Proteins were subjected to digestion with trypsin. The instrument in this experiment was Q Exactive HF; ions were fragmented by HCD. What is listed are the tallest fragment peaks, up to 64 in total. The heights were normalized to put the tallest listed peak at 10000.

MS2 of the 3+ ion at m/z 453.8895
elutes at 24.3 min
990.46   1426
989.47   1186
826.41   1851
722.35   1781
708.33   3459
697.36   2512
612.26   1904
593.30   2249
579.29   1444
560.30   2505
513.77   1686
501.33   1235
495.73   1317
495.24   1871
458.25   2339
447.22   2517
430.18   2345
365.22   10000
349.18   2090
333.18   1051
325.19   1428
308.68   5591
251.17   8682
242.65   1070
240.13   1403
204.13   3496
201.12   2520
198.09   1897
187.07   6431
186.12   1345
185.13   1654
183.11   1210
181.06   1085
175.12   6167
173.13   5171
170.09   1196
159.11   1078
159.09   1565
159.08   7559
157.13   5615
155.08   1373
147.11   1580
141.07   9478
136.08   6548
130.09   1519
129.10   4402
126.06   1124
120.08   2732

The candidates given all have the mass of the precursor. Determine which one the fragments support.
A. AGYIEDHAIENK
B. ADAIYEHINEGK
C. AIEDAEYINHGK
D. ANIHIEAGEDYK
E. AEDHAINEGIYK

Option B.

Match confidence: 0.99
Annotated peaks: a_2 = 159.08, imm(Y) = 136.08, b_2 = 187.07, y_1-H2O = 129.10, y_2 = 204.13, y_4 = 447.22, y_6 = 697.36, y_5 = 560.30, int(YEH) = 430.18, y_6++ = 349.18, y_8++ = 495.24, y_7 = 826.41, y_1 = 147.11, y_1-NH3 = 130.09, y_2-H2O = 186.12, y_8 = 989.47, y_3 = 333.18